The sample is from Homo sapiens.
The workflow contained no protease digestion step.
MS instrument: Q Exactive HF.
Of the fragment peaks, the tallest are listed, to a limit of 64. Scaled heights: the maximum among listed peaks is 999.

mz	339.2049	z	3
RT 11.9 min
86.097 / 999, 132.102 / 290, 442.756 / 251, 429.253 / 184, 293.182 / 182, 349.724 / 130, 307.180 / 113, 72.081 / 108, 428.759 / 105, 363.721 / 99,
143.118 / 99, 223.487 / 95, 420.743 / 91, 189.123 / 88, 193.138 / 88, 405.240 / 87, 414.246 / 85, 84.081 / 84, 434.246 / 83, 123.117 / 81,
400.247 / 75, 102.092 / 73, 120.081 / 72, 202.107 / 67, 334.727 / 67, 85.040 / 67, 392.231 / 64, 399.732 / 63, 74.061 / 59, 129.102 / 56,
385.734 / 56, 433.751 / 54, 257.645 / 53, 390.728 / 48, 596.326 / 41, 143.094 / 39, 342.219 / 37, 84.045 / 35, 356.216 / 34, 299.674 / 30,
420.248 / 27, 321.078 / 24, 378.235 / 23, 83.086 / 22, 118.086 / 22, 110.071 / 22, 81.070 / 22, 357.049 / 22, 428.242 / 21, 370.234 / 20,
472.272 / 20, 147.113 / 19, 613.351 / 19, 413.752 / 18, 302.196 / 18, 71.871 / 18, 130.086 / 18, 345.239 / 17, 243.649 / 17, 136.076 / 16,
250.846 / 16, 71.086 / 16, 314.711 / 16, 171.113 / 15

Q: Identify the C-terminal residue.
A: L/I, that is, leucine or isoleucine.

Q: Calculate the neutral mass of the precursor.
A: 1014.593 Da. Working: subtract the proton mass 1.00728 from the m/z, then multiply by 3.

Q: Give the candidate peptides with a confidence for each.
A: RRSNVLTGL
P(correct): 99%

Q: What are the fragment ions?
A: 72.08: V immonium, 74.06: T immonium, 86.10: L/I immonium, 132.10: y1+, 171.11: y2-H2O+, 189.12: y2+, 257.65: b4++, 307.18: b5++, 363.72: b6++, 405.24: b7-H2O++, 414.25: b7++, 433.75: b8-H2O++, 434.25: b8-NH3++, 442.76: b8++, 596.33: b5-NH3+, 613.35: b5+

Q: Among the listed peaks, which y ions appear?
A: y1 and y2.

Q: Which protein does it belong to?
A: E3 SUMO-protein ligase CBX4 (CBX4, O00257), residues 88 to 96.